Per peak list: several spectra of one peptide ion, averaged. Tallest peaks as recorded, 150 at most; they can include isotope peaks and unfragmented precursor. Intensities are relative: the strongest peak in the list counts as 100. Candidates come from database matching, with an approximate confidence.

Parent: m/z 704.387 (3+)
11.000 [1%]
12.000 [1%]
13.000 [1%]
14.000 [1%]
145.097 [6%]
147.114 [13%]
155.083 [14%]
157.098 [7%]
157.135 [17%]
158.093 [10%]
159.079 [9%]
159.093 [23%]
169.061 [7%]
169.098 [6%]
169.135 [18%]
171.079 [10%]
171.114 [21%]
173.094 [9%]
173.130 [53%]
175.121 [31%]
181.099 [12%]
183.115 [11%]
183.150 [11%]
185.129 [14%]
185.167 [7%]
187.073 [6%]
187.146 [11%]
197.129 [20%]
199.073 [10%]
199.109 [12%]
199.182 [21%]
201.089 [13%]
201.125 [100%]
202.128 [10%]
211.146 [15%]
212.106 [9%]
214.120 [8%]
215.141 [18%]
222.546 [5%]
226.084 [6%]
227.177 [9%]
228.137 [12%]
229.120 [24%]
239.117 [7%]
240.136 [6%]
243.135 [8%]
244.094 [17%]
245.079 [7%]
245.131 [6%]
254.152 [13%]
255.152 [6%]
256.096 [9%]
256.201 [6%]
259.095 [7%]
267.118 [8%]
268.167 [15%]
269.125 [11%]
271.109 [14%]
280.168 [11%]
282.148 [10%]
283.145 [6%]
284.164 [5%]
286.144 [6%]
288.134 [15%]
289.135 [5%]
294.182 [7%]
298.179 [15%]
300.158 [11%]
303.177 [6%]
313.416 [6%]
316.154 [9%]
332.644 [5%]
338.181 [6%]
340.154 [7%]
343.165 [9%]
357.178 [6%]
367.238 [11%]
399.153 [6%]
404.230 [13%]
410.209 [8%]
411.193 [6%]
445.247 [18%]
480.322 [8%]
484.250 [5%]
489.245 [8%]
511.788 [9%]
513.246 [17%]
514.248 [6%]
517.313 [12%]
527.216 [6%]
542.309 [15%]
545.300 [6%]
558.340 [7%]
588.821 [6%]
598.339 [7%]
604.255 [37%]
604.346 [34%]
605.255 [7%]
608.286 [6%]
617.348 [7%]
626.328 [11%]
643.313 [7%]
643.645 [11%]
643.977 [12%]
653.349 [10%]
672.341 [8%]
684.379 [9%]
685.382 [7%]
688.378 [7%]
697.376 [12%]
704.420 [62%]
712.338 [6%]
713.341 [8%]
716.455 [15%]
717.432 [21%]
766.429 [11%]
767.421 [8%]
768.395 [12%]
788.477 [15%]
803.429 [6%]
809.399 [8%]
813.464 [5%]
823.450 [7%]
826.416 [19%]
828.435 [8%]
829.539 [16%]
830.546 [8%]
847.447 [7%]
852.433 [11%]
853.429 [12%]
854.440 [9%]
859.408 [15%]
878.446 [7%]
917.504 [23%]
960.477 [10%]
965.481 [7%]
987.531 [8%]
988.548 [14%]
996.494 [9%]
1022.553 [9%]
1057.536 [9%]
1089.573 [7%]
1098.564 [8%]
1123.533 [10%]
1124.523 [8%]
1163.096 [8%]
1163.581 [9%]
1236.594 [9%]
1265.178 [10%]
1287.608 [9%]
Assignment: [Carbamidomethyl]-IPVIAGTGANATAEAISLTQR, 99%
Calculated mass: 2110.1382 Da
Share of listed intensity explained: 14%
Bond coverage: 14 of 20
From protein: 4-hydroxy-tetrahydrodipicolinate synthase (dapA, P0A6L2)
Species: Escherichia coli
Assigned peaks: 158.093 y1-NH3+, 171.114 b1+, 175.121 y1+, 268.167 b2+, 303.177 y2+, 367.238 b3+, 404.230 y3+, 480.322 b4+, 517.313 y4+, 545.300 y10++, 604.346 y5+, 717.432 y6+, 788.477 y7+, 917.504 y8+, 988.548 y9+, 1022.553 b11+

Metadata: Sample: Escherichia coli. Method used for fragmentation: HCD.